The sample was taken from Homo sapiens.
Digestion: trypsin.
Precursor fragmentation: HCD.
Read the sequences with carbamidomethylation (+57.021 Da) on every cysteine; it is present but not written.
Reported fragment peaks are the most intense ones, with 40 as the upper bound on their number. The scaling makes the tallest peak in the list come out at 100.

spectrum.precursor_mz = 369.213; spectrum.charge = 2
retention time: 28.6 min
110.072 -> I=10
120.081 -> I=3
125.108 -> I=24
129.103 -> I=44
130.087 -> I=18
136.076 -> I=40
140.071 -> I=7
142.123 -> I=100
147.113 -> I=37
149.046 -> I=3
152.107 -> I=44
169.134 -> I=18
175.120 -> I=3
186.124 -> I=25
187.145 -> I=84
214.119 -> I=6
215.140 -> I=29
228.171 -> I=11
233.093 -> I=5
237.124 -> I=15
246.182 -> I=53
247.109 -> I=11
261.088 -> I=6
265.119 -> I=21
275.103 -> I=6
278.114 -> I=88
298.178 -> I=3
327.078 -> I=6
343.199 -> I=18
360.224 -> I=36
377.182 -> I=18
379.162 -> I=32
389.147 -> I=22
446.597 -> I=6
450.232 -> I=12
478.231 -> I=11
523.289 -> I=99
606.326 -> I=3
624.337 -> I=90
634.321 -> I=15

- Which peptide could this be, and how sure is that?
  {"LTYNVK": 0.99}

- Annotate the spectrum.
  147.113 → y1
246.182 → y2
360.224 → y3
523.289 → y4
624.337 → y5
215.140 → b2
129.103 → y1-H2O
130.087 → y1-NH3
228.171 → y2-H2O
343.199 → y3-NH3
606.326 → y5-H2O
187.145 → a2
186.124 → internal NV-CO
214.119 → internal NV
237.124 → internal TY-CO
247.109 → internal TY-H2O
265.119 → internal TY
278.114 → internal YN
377.182 → internal YNV
379.162 → internal TYN
478.231 → internal TYNV
136.076 → Imm-Y

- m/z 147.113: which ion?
  The annotation at m/z 147.113 is y1, which stands for the last residue (K), charge 1+.

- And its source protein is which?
  Protein CIP2A (CIP2A, Q8TCG1), residues 127 to 132.

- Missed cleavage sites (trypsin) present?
  Missed cleavages: none.